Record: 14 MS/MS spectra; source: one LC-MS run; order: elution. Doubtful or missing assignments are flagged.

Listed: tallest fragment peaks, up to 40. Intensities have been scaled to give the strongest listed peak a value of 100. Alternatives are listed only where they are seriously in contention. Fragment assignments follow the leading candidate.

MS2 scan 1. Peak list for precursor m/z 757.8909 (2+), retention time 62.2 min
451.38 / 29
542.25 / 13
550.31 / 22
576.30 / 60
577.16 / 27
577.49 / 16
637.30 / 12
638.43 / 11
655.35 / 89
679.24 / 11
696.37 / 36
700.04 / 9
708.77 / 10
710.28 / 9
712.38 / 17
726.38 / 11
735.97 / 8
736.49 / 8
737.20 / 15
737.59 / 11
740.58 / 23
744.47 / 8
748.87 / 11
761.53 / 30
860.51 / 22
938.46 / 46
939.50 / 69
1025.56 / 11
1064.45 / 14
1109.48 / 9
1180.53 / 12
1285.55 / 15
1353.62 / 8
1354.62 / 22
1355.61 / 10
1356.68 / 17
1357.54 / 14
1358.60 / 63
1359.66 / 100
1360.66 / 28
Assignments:
ion	m/z
y5	576.30
b7	938.46
a5	696.37
y5 iso1	577.16
b4	637.30
Top candidate: [+304.2071]-GGAFSVDAVAC[+57.0215]R picked at isotope +1 - 0.35
Neutral mass: 1513.767 Da (M+1 peak)

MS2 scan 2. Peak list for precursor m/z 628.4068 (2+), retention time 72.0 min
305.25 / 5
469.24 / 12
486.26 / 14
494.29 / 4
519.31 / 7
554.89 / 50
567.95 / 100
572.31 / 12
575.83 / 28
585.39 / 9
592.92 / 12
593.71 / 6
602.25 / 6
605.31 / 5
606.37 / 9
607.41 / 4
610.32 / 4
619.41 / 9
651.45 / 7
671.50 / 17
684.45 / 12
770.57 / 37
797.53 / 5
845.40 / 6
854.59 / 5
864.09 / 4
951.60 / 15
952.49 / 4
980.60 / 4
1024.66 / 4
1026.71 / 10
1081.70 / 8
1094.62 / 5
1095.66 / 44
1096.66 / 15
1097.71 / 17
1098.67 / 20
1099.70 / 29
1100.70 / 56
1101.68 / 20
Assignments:
ion	m/z
b5	770.57
b4	671.50
y4	486.26
b3	572.31
y6	684.45
y4-NH3	469.24
precursor-H2O^2	619.41
y5	585.39
b8	1081.70
y7	797.53
y8	854.59
b7	980.60
Top candidate: [+304.2071]-PGLVVPLTR - 0.99
Cleavages seen: 7 of 8
Neutral mass: 1254.799 Da

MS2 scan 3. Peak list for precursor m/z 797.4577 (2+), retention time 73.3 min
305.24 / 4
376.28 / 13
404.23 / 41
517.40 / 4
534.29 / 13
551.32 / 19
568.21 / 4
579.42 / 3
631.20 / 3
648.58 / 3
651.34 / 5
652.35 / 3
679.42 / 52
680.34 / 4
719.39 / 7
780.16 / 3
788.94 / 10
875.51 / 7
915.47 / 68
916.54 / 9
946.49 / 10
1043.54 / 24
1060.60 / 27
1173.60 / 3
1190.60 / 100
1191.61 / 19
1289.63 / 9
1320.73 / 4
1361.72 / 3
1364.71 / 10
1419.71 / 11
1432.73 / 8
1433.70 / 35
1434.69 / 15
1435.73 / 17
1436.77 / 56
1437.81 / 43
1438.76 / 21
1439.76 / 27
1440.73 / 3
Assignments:
ion	m/z
y10	1190.60
y8	915.47
b3	679.42
b1	404.23
b7	1060.60
y9	1043.54
b2	551.32
y10 iso1	1191.61
a1	376.28
y4	534.29
b10	1419.71
b6	946.49
y8 iso1	916.54
b5	875.51
y6	719.39
a3	651.34
b3 iso1	680.34
y4-NH3	517.40
b9	1320.73
y5-NH3	631.20
y10-NH3	1173.60
Top candidate: [+304.2071]-VFQPVANPYVR - 0.99
Cleavages seen: 8 of 10
Neutral mass: 1592.901 Da

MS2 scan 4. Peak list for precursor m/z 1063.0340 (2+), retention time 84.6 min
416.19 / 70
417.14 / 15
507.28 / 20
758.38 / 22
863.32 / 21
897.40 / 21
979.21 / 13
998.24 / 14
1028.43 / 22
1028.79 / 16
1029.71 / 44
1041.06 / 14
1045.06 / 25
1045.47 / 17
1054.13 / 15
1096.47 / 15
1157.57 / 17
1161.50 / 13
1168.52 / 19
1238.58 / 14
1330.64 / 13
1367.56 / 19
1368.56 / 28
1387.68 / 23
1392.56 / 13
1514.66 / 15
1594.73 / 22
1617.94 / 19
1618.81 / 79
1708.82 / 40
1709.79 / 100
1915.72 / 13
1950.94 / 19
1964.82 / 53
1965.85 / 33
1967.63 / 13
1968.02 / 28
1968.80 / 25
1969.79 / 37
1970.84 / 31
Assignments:
ion	m/z
y4	416.19
b14	1708.82
y10	1028.43
b2	507.28
b11	1367.56
y16	1617.94
y11	1157.57
b8	1096.47
y4 iso1	417.14
b10	1238.58
Top candidate: [+304.2071]-SDC[+57.0215]AGTAEAAELIDGALR picked at isotope +1 - 0.85
Cleavages seen: 6 of 17
Neutral mass: 2124.053 Da (M+1 peak)

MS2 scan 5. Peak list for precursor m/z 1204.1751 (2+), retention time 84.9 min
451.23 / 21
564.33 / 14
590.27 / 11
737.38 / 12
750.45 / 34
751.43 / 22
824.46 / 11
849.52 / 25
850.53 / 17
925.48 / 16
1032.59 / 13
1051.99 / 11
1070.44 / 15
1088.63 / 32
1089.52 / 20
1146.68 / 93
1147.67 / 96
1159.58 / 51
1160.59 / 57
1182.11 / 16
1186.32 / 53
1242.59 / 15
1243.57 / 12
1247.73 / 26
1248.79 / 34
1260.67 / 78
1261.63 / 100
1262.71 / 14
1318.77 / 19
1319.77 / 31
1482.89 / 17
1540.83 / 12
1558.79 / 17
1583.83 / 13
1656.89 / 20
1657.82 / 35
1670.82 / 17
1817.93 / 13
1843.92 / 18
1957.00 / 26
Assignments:
ion	m/z
y8	1146.68
b9	1260.67
b8	1159.58
y4	750.45
b7	1088.63
y9	1247.73
y5	849.52
y4 iso1	751.43
y1	451.23
b7 iso1	1089.52
b13	1656.89
y10	1318.77
y5 iso1	850.53
b6	925.48
b7-H2O	1070.44
b9-H2O	1242.59
y2	564.33
y7-NH3	1032.59
b4	737.38
b9-H2O iso1	1243.57
b5	824.46
b3	590.27
Top candidate: [+304.2071]-GVEFSTYATPTVVGEIK[+304.2071] picked at isotope +1 - 0.99
Cleavages seen: 11 of 16
Neutral mass: 2406.336 Da (M+1 peak)

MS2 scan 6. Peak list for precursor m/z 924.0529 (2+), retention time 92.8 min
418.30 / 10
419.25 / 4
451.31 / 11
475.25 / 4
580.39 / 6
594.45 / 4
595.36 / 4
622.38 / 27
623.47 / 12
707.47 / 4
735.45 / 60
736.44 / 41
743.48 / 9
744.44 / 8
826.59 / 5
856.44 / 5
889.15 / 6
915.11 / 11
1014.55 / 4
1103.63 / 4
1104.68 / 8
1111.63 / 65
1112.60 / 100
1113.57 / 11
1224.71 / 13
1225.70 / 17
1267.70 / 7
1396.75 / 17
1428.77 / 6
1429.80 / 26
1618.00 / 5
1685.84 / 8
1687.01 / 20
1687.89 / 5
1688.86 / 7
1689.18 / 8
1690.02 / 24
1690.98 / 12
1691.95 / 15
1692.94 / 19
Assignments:
ion	m/z
y7	1111.63
b4	735.45
b3	622.38
y8	1224.71
b3 iso1	623.47
y1	451.31
b1	418.30
y3	743.48
y2	580.39
y10	1428.77
y4	856.44
a3	594.45
a4	707.47
b8	1103.63
b2	475.25
y6	1014.55
Top candidate: [+304.2071]-LGFLPGTLYEK[+304.2071] picked at isotope +1 - 0.99
Cleavages seen: 9 of 10
Neutral mass: 1846.091 Da (M+1 peak)

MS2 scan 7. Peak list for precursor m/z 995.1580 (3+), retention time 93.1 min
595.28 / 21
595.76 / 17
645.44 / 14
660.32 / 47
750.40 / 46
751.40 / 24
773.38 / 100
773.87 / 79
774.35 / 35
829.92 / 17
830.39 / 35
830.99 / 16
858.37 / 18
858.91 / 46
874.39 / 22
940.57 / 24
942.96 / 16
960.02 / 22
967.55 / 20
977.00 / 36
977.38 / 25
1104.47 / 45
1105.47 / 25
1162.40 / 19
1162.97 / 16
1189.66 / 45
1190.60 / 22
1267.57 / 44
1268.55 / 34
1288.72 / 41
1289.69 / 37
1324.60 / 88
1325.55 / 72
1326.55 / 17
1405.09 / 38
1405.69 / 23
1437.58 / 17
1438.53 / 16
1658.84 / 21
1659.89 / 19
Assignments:
ion	m/z
y11	1324.60
b11^2	773.87
y11 iso1	1325.55
y5	660.32
b13^2	858.91
b4	750.40
y9	1104.47
y10	1267.57
b22^2	1405.09
b12^2	830.39
y10 iso1	1268.55
y9 iso1	1105.47
b4 iso1	751.40
b14^2	940.57
y7	874.39
b18^2	1162.40
y12	1437.58
b8^2	595.76
y12 iso1	1438.53
b9^2	645.44
Top candidate: [+304.2071]-LGFQPDQ[+0.9840]VVQEIGYDDDVDQELR - 0.35 / [+304.2071]-LGFQ[+0.9840]PDQVVQEIGYDDDVDQELR - 0.20 / [+304.2071]-LGFQPDQVVQEIGYDDDVDQELR picked at isotope +1 - 0.15 / [+304.2071]-LGFQPDQVVQ[+0.9840]EIGYDDDVDQELR - 0.15
Neutral mass: 2982.452 Da

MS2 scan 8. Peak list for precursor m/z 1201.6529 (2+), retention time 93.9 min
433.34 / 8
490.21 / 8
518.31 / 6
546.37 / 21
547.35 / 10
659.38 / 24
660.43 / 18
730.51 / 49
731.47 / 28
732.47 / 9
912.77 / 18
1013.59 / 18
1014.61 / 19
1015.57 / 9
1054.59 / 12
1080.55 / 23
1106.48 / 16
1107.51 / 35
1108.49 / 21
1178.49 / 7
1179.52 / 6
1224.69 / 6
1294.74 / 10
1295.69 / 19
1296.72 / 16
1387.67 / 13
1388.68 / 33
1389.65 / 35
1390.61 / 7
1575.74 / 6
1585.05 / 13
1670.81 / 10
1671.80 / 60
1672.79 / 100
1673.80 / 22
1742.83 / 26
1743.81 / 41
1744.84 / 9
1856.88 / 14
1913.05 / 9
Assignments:
ion	m/z
b5	730.51
b5 iso1	731.47
b4	659.38
b3	546.37
b8	1013.59
y9	1106.48
y12	1387.67
y15	1670.81
b3 iso1	547.35
b11	1294.74
b2	433.34
y3	490.21
a3	518.31
Top candidate: [+304.2071]-AGLIAPGEPLAPGALYDWER picked at isotope +2 - 0.90
Cleavages seen: 7 of 19
Neutral mass: 2401.291 Da (M+2 peak)

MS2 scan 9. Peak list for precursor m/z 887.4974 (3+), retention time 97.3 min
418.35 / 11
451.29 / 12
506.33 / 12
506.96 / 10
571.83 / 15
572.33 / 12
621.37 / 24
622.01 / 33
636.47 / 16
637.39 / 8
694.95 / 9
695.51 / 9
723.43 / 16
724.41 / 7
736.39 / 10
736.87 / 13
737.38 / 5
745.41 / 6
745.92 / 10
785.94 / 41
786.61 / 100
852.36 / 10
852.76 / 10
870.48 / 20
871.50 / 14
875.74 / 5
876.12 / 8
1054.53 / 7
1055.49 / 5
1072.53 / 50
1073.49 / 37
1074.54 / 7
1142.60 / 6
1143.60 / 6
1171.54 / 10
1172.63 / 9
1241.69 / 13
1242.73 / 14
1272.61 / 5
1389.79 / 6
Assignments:
ion	m/z
y7	1072.53
b12-H2O^2	785.94
y7 iso1	1073.49
b9^2	621.37
y5	870.48
y4	723.43
y3	636.47
b8^2	571.83
b9	1241.69
y1	451.29
b1	418.35
b11^2	745.92
b11-H2O^2	736.39
y8	1171.54
b13^2	852.76
y8 iso1	1172.63
b10^2	694.95
y3 iso1	637.39
y4 iso1	724.41
y7-H2O	1054.53
b8	1142.60
y9	1272.61
Top candidate: [+304.2071]-IPQEVTGLVFTVN[+0.9840]SFSGQK[+304.2071] - 0.98
Cleavages seen: 11 of 18
Neutral mass: 2659.470 Da

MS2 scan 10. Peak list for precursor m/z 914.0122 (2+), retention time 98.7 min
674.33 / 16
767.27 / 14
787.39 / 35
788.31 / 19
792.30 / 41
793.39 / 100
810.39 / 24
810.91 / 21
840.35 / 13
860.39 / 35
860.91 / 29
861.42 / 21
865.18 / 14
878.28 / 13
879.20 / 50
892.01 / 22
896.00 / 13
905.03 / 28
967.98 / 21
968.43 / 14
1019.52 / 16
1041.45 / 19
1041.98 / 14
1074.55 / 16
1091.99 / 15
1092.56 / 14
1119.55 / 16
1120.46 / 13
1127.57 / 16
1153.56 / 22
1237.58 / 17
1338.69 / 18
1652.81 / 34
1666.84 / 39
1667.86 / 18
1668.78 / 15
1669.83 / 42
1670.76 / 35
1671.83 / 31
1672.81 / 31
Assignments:
ion	m/z
y7	787.39
b13	1652.81
precursor-H2O^2	905.03
b8	1153.56
y7 iso1	788.31
y12	1338.69
y11	1237.58
y10	1074.55
y6	674.33
b5	840.35
Top candidate: [+304.2071]-PSTYSSIIGTILDR - 0.99
Cleavages seen: 7 of 13
Neutral mass: 1826.010 Da

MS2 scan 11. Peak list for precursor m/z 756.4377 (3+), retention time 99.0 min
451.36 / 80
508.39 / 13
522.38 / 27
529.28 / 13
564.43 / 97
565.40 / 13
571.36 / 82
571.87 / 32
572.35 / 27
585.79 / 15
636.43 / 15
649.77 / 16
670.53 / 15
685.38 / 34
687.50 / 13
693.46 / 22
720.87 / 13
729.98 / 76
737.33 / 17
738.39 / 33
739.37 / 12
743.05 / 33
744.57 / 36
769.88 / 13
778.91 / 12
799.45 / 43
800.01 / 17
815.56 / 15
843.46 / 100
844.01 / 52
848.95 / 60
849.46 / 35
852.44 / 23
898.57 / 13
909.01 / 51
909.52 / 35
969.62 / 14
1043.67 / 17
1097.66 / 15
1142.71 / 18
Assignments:
ion	m/z
b13-H2O^2	843.46
y2	564.43
y1	451.36
b14^2	909.01
b8^2	571.87
b7^2	522.38
b13^2	852.44
y3	693.46
b8	1142.71
b7	1043.67
b11^2	737.33
b5	815.56
b9^2	636.43
y2 iso1	565.40
b4	687.50
b12-H2O^2	778.91
Top candidate: [+304.2071]-VALVQN[+0.9840]LVEDSTELK[+304.2071] - 0.90 / [+304.2071]-VALVQ[+0.9840]NLVEDSTELK[+304.2071] - 0.05
Localization is not certain.
Cleavages seen: 9 of 14
Neutral mass: 2266.291 Da

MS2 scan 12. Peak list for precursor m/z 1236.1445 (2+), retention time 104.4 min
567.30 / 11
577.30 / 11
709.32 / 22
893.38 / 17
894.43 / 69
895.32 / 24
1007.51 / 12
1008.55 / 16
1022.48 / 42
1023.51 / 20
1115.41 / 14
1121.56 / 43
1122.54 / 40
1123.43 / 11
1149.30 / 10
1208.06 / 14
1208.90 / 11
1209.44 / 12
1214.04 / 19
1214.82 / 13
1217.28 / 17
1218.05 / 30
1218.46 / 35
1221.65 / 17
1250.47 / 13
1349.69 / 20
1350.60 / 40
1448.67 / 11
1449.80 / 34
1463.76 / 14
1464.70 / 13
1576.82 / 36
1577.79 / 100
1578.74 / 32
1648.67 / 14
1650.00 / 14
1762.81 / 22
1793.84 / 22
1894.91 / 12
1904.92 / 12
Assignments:
ion	m/z
y15	1577.79
b6	894.43
y11	1121.56
y10	1022.48
b10	1350.60
b11	1449.80
b6 iso1	895.32
y17	1793.84
b14	1762.81
y7	709.32
y10 iso1	1023.51
y13	1349.69
y9	893.38
y14	1464.70
y18	1894.91
b16	1904.92
b7	1007.51
y5	567.30
b3	577.30
Top candidate: [+304.2071]-SGQTTDLN[+0.9840]EVVEALAAAAYSR - 0.85
Cleavages seen: 10 of 20
Neutral mass: 2470.274 Da

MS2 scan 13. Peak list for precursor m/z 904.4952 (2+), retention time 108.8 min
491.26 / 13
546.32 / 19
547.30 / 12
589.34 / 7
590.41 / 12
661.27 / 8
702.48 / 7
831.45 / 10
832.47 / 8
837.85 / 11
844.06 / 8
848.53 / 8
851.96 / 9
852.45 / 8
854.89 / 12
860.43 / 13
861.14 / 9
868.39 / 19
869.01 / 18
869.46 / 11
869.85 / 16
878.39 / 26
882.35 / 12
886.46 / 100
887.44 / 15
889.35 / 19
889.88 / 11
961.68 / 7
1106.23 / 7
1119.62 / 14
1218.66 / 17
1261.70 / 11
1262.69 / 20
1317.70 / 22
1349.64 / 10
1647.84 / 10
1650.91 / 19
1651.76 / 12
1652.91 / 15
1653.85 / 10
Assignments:
ion	m/z
y6	546.32
b1	491.26
b2	590.41
b8	1261.70
y7	661.27
Top candidate: [+304.2071]-WVVSALWDSLGGGR picked at isotope +1 - 0.70
Neutral mass: 1806.976 Da (M+1 peak)

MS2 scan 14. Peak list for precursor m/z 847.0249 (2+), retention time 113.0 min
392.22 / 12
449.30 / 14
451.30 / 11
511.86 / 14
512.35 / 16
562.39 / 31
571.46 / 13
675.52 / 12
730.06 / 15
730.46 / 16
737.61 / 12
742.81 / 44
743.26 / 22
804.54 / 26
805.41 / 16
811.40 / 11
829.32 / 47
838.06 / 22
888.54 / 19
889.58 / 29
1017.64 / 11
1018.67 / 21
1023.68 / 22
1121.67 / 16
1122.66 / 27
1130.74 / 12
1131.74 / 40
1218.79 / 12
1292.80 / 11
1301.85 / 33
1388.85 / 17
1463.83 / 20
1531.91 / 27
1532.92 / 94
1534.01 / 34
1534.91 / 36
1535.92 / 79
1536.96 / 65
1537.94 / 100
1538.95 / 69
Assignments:
ion	m/z
b3	562.39
b5	804.54
y8	888.54
b8	1121.67
b5 iso1	805.41
b2	449.30
y5	571.46
y10	1130.74
b4	675.52
b1	392.22
y9	1017.64
Top candidate: [+304.2071]-SGILEFAVLGLLR picked at isotope +1 - 0.85
Cleavages seen: 6 of 12
Neutral mass: 1692.035 Da (M+1 peak)

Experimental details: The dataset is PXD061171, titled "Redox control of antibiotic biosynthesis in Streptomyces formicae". The specimen is from Streptomyces formicae. The sample: material: whole-cell biomass; medium: SFM agar; time: 5 days growth. Proteolysis: trypsin. The instrument in this experiment was Orbitrap Eclipse; ions were fragmented by CID. MS2 resolution: low (0.5 m/z tolerance).